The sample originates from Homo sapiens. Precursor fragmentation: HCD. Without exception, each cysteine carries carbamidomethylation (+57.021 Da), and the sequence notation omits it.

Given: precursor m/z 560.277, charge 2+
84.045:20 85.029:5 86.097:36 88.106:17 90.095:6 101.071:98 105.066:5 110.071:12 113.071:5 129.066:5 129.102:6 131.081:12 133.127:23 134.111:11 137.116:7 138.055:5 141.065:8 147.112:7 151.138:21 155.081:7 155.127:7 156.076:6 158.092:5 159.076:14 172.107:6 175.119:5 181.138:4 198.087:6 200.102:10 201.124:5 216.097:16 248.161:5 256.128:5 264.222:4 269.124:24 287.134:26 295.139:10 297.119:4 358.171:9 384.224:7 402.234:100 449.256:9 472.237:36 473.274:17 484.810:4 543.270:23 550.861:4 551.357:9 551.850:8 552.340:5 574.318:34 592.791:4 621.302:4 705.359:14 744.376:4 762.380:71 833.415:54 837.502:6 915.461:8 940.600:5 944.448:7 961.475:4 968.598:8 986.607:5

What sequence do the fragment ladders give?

With m/z 560.277 and charge 2+, the precursor has a neutral mass of 1118.539 Da.

y series read C-terminus first; origin at water plus a proton (19.018):
y1 147.112: +128.094 = K
y2 248.161: +101.049 = T
y4 402.234: +154.073 = a gap consistent with G + P
y5 473.274: +71.040 = A
y6 574.318: +101.044 = T
y7 705.359: +131.041 = M
y8 762.380: +57.021 = G
y9 833.415: +71.035 = A
y10 961.475: +128.060 = Q
Final y -> MH+: 158.07 = a gap consistent with A + S, or G + T

b series, read from the N-terminus, starting from a proton (1.007):
b2 159.076: +158.069 = a gap consistent with A + S, or G + T
b3 287.134: +128.058 = Q
b4 358.171: +71.037 = A

Together the steps give {158.069}QAGMTA{154.073}TK, with each open stretch written as its mass.

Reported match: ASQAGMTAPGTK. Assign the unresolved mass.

- AS: calculated 158.069, observed 158.069
- PG: calculated 154.074, observed 154.073
Whole peptide: calculated 1118.539 Da, measured 1118.539.

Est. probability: 99%
Fragment matches:
y4: 402.234
Imm-Q: 101.071
y8: 762.380
y9: 833.415
y10-H2O^2: 472.237
y6: 574.318
b3: 287.134
b3-H2O: 269.124
Imm-Q-NH3: 84.045
y5: 473.274
int. SQ: 216.097
y7: 705.359
b2: 159.076
a2: 131.081
int. QA: 200.102
b4: 358.171
b2-H2O: 141.065
y4-H2O: 384.224
y1: 147.112
int. PG: 155.081
y10-NH3: 944.448
y1-H2O: 129.102
int. SQ-H2O: 198.087
int. QA-CO: 172.107
int. AG: 129.066
int. PGT: 256.128
y2: 248.161
y10: 961.475
y8-H2O: 744.376